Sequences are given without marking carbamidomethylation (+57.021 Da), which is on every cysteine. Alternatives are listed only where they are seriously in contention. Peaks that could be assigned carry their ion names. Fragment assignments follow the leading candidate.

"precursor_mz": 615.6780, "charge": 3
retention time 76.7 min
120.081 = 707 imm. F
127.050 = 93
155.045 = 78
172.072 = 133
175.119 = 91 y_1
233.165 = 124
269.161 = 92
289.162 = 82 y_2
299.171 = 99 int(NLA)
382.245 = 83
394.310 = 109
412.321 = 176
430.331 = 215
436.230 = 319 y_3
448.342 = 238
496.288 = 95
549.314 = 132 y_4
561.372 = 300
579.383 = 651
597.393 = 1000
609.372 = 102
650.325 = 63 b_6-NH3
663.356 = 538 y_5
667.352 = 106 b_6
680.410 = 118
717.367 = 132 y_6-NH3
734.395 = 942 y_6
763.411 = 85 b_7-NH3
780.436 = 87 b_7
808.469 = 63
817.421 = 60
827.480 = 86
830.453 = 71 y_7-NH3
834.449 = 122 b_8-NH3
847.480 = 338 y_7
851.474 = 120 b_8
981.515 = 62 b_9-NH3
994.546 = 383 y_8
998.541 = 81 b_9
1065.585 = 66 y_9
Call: [Carbamyl]-GNPKLNLAFIANLFNR, 0.90; alternatively GNPK[Carbamyl]LNLAFIANLFNR, 0.05
Modifications: carbamylation on the N-terminus | Elemental formula: C84H133N25O22 | Theoretical neutral mass: 1844.0057 Da | Intensity explained: 55% | From protein: Plastin-2 (LCP1, P13796) | Protein positions: 358-373 | Neutral mass: 1844.012 Da

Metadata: Sample organism: Homo sapiens. Sample details: clinical group: histologically normal; time: adult; material: CD4+ T cells; extract: SDS-PAGE gel protein fractionation; method: gel fractionation, LTQ Orbitrap Velos; fraction: 30. Protein cleavage by trypsin. The technique used to fragment the peptides was HCD.